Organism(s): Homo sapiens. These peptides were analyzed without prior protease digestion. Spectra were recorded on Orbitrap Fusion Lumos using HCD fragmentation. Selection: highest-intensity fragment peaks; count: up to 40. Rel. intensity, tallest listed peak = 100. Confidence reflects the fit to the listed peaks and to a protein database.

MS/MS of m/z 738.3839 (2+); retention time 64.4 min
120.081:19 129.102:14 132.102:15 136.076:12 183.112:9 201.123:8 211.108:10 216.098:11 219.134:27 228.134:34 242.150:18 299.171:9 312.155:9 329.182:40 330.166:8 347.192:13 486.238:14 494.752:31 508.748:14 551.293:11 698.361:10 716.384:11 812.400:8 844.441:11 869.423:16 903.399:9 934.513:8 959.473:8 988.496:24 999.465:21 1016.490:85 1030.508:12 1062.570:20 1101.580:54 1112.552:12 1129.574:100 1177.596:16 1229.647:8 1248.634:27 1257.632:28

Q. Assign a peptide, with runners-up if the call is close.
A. LNADQRNGFIQSL - 0.99

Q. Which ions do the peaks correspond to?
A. b10+ (1129.57) | b9+ (1016.49) | a10+ (1101.58) | y3-H2O+ (329.18) | b2+ (228.13) | b11+ (1257.63) | y11+ (1248.63) | y2+ (219.13) | a9+ (988.50) | b9-NH3+ (999.47) | y9+ (1062.57) | imm. F (120.08) | int. IQ (242.15) | b8+ (869.42) | y10+ (1177.60) | y1+ (132.10) | b9++ (508.75) | y3+ (347.19) | b10-NH3+ (1112.55) | int. QS (216.10) | b2-NH3+ (211.11) | b6+ (698.36) | b3+ (299.17) | y3-NH3+ (330.17) | y8+ (934.51) | a11+ (1229.65) | y2-H2O+ (201.12) | b7+ (812.40)

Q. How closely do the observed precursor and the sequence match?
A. Calculated m/z: 738.3837; error: +0.3 ppm.

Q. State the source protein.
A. Immunoglobulin G-binding protein A (spa, P38507, Staphylococcus aureus), residues 56 to 68.